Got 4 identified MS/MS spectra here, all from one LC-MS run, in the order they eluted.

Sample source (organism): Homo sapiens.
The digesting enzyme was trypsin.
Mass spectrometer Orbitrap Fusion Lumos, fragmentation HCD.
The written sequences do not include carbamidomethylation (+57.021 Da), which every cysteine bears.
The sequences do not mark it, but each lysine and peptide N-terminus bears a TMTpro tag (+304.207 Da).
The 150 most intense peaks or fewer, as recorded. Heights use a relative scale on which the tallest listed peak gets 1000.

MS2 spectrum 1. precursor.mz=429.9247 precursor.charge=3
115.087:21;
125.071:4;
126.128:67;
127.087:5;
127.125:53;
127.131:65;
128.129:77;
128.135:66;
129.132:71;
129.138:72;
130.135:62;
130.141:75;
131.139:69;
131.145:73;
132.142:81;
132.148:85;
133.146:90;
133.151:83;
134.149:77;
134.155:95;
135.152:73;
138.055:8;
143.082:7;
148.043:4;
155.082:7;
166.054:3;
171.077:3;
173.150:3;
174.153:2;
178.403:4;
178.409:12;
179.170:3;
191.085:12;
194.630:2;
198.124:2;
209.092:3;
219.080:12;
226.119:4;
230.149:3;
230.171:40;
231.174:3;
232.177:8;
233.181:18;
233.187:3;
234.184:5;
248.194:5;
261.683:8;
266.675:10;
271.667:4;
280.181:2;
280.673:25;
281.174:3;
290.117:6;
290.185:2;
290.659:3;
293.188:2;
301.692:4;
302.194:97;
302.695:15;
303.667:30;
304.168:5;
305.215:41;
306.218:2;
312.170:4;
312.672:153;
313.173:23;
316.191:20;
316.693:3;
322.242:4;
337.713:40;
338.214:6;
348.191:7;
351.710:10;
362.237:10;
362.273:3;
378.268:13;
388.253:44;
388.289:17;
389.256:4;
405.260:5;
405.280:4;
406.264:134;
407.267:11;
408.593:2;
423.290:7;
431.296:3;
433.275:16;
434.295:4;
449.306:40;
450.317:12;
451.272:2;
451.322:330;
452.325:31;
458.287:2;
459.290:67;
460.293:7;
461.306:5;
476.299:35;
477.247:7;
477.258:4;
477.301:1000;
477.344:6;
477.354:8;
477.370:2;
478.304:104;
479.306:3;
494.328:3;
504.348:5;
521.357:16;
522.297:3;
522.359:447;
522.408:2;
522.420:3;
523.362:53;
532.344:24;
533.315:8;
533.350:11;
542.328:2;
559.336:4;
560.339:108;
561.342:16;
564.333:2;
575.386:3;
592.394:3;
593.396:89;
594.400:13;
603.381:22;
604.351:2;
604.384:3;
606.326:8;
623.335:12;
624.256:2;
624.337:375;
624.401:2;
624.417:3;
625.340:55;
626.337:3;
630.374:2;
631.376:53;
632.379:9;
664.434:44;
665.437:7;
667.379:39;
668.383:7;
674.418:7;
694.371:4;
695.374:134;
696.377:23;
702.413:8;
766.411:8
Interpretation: TAM[+15.9949]AAAK
Estimated probability: 99%
Cleavages seen: 6 of 6
Residues whose order the peaks leave open: none
Annotated peaks:
- 115.087: int AA-CO
- 126.128: reporter ion
- 127.125: reporter ion
- 127.131: reporter ion
- 128.129: reporter ion
- 128.135: reporter ion
- 129.132: reporter ion
- 129.138: reporter ion
- 130.135: reporter ion
- 130.141: reporter ion
- 131.139: reporter ion
- 131.145: reporter ion
- 132.142: reporter ion
- 132.148: reporter ion
- 133.146: reporter ion
- 133.151: reporter ion
- 134.149: reporter ion
- 134.155: reporter ion
- 135.152: reporter ion
- 143.082: int AA
- 191.085: int AM[+15.9949]-CO
- 219.080: int AM[+15.9949]
- 261.683: y2²⁺
- 290.117: int AM[+15.9949]A
- 305.215: tag ion
- 306.218: tag ion isotope
- 378.268: a1
- 406.264: b1
- 407.267: b1 isotope
- 408.593: parent-CH4SO³⁺
- 434.295: y1-NH3
- 449.306: a2
- 451.322: y1
- 452.325: y1 isotope
- 459.290: b2-H2O
- 460.293: b2-H2O isotope
- 477.301: b2
- 504.348: y2-H2O
- 522.359: y2
- 523.362: y2 isotope
- 560.339: b3-CH4SO
- 561.342: b3-CH4SO isotope
- 575.386: y3-H2O
- 593.396: y3
- 594.400: y3 isotope
- 606.326: b3-H2O
- 624.337: b3
- 625.340: b3 isotope
- 631.376: b4-CH4SO
- 632.379: b4-CH4SO isotope
- 664.434: y4
- 665.437: y4 isotope
- 667.379: a4
- 668.383: a4 isotope
- 695.374: b4
- 696.377: b4 isotope
- 702.413: b5-CH4SO
- 766.411: b5

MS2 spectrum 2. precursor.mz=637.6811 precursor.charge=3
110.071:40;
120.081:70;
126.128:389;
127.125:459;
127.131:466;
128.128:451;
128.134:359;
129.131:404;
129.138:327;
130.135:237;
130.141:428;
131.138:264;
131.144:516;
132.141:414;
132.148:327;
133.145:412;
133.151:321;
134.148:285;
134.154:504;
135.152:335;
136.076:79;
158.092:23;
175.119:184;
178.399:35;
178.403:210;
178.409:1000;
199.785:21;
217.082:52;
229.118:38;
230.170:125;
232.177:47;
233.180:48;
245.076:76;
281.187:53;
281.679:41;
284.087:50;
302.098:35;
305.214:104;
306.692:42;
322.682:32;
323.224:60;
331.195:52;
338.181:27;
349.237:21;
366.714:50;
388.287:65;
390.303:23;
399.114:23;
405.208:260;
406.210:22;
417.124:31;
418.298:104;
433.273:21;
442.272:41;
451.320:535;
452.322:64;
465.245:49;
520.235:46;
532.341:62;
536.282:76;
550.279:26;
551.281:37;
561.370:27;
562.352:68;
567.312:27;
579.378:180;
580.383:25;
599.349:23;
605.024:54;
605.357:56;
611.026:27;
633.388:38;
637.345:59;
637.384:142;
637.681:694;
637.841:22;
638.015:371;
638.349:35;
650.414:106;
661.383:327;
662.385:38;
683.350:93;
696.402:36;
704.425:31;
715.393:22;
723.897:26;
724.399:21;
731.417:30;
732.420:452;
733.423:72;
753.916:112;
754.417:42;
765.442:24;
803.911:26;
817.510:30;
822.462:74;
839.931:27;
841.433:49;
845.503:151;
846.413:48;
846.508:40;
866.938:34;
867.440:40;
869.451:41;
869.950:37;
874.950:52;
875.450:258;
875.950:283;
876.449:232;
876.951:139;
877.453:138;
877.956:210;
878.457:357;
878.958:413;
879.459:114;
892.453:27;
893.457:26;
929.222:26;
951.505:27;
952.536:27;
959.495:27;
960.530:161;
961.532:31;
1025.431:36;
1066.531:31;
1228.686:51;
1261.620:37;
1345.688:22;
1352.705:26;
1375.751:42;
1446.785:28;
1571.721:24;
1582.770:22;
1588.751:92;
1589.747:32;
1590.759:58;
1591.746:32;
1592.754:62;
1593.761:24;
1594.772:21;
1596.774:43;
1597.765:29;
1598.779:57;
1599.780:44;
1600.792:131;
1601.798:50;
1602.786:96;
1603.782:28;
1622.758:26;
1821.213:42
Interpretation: CAFYLKDTER
Estimated probability: 99%
Cleavages seen: 8 of 9
Residues whose order the peaks leave open: T8-E9
Annotated peaks:
- 120.081: imm(F)
- 126.128: reporter ion
- 127.125: reporter ion
- 127.131: reporter ion
- 128.128: reporter ion
- 128.134: reporter ion
- 129.131: reporter ion
- 129.138: reporter ion
- 130.135: reporter ion
- 130.141: reporter ion
- 131.138: reporter ion
- 131.144: reporter ion
- 132.141: reporter ion
- 132.148: reporter ion
- 133.145: reporter ion
- 133.151: reporter ion
- 134.148: reporter ion
- 134.154: reporter ion
- 135.152: reporter ion
- 136.076: imm(Y)
- 158.092: y1-NH3
- 175.119: y1
- 305.214: tag ion
- 405.208: y3
- 406.210: y3 isotope
- 465.245: b1
- 520.235: y4
- 536.282: b2
- 637.681: parent³⁺
- 638.015: parent³⁺ isotope
- 638.349: parent³⁺ 2nd isotope
- 683.350: b3
- 696.402: b6²⁺
- 723.897: y9²⁺
- 724.399: y9²⁺ isotope
- 753.916: b7²⁺
- 754.417: b7²⁺ isotope
- 846.413: b4
- 952.536: y5
- 959.495: b5
- 1228.686: y7
- 1375.751: y8
- 1446.785: y9

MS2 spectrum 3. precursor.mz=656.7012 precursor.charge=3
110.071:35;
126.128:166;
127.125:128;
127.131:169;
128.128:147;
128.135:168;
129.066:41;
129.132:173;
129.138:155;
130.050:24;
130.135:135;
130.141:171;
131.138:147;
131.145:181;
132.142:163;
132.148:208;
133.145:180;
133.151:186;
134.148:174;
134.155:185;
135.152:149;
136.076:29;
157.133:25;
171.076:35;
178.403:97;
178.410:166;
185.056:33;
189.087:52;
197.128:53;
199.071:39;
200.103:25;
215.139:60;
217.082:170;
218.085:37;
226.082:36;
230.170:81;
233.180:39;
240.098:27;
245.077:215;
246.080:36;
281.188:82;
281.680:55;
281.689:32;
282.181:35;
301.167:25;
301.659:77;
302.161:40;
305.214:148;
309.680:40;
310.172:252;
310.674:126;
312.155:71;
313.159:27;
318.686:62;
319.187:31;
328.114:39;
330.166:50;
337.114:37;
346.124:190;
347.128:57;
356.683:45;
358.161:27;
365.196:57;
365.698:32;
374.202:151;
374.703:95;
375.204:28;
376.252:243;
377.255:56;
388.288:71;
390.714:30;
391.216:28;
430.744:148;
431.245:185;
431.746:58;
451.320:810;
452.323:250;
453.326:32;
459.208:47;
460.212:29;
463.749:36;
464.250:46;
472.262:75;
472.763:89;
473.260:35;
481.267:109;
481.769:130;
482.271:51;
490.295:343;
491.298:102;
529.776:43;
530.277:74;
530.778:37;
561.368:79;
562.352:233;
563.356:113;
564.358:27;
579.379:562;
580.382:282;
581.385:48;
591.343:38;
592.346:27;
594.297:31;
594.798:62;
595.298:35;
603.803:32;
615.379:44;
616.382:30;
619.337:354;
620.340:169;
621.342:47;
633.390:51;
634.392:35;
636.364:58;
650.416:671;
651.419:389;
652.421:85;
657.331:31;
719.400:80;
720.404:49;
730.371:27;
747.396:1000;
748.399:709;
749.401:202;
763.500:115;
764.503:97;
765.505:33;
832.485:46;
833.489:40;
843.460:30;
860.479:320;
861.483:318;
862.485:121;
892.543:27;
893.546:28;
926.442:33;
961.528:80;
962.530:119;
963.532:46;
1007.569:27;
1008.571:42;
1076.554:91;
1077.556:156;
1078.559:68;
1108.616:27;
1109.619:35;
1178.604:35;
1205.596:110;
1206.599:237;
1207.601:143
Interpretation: ANEQLTDELAQK
Estimated probability: 99%
Cleavages seen: 11 of 11
Residues whose order the peaks leave open: none
Annotated peaks:
- 126.128: reporter ion
- 127.125: reporter ion
- 127.131: reporter ion
- 128.128: reporter ion
- 128.135: reporter ion
- 129.132: reporter ion
- 129.138: reporter ion
- 130.135: reporter ion
- 130.141: reporter ion
- 131.138: reporter ion
- 131.145: reporter ion
- 132.142: reporter ion
- 132.148: reporter ion
- 133.145: reporter ion
- 133.151: reporter ion
- 134.148: reporter ion
- 134.155: reporter ion
- 135.152: reporter ion
- 189.087: int TD-CO
- 197.128: int LT-H2O
- 199.071: int TD-H2O
- 200.103: int AQ
- 215.139: int LT
- 217.082: int TD
- 218.085: int TD isotope
- 245.077: int DE
- 246.080: int DE isotope
- 281.680: y2-NH3²⁺
- 282.181: y2-NH3²⁺ isotope
- 305.214: tag ion
- 312.155: int LTD-H2O
- 313.159: int LTD-H2O isotope
- 328.114: int TDE-H2O
- 330.166: int LTD
- 346.124: int TDE
- 347.128: int TDE isotope
- 358.161: int DEL
- 376.252: b1
- 377.255: b1 isotope
- 451.320: y1
- 452.323: y1 isotope
- 453.326: y1 2nd isotope
- 459.208: int LTDE
- 460.212: int LTDE isotope
- 490.295: b2
- 491.298: b2 isotope
- 561.368: y2-H2O
- 562.352: y2-NH3
- 563.356: y2-NH3 isotope
- 564.358: y2-NH3 2nd isotope
- 579.379: y2
- 580.382: y2 isotope
- 581.385: y2 2nd isotope
- 591.343: a3
- 592.346: a3 isotope
- 619.337: b3
- 620.340: b3 isotope
- 621.342: b3 2nd isotope
- 633.390: y3-NH3
- 634.392: y3-NH3 isotope
- 650.416: y3
- 651.419: y3 isotope
- 652.421: y3 2nd isotope
- 719.400: a4
- 720.404: a4 isotope
- 730.371: b4-NH3
- 747.396: b4
- 748.399: b4 isotope
- 749.401: b4 2nd isotope
- 763.500: y4
- 764.503: y4 isotope
- 765.505: y4 2nd isotope
- 832.485: a5
- 833.489: a5 isotope
- 843.460: b5-NH3
- 860.479: b5
- 861.483: b5 isotope
- 862.485: b5 2nd isotope
- 892.543: y5
- 893.546: y5 isotope
- 961.528: b6
- 1007.569: y6
- 1076.554: b7
- 1108.616: y7
- 1109.619: y7 isotope
- 1205.596: b8

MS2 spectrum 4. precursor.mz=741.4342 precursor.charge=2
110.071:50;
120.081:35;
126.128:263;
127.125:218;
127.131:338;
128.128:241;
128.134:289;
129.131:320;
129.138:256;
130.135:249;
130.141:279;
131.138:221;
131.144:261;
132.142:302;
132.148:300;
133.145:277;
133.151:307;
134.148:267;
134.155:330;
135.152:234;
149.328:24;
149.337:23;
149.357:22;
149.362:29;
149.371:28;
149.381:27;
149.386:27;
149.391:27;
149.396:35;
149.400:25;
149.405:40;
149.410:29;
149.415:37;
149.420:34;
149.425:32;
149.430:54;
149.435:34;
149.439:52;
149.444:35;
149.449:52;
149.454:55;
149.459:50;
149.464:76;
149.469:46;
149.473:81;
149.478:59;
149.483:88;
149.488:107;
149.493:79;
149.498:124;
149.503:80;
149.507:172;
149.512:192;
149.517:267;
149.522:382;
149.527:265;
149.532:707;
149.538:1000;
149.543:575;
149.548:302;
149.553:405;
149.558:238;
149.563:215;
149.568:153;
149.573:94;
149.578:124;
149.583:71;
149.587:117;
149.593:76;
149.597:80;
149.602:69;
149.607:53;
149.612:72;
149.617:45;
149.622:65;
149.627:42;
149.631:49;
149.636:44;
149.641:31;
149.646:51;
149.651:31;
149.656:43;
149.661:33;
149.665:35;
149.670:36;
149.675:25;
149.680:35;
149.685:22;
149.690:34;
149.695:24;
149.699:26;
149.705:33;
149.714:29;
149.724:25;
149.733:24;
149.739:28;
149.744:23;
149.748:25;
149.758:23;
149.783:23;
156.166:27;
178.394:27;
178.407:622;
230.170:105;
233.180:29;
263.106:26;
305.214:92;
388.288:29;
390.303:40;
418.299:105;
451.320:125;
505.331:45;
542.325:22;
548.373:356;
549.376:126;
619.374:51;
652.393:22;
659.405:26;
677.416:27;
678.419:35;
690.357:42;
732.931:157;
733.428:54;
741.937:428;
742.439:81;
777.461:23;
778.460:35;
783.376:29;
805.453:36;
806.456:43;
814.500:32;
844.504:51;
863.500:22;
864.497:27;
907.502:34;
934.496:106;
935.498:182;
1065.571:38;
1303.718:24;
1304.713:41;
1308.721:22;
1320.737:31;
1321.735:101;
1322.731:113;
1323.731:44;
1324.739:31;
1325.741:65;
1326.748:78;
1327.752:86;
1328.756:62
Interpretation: LSNWEPK
Estimated probability: 90%
Cleavages seen: 6 of 6
Residues whose order the peaks leave open: none
Annotated peaks:
- 126.128: reporter ion
- 127.125: reporter ion
- 127.131: reporter ion
- 128.128: reporter ion
- 128.134: reporter ion
- 129.131: reporter ion
- 129.138: reporter ion
- 130.135: reporter ion
- 130.141: reporter ion
- 131.138: reporter ion
- 131.144: reporter ion
- 132.142: reporter ion
- 132.148: reporter ion
- 133.145: reporter ion
- 133.151: reporter ion
- 134.148: reporter ion
- 134.155: reporter ion
- 135.152: reporter ion
- 305.214: tag ion
- 390.303: a1
- 418.299: b1
- 451.320: y1
- 505.331: b2
- 548.373: y2
- 549.376: y2 isotope
- 619.374: b3
- 659.405: y3-H2O
- 677.416: y3
- 777.461: a4
- 805.453: b4
- 863.500: y4
- 934.496: b5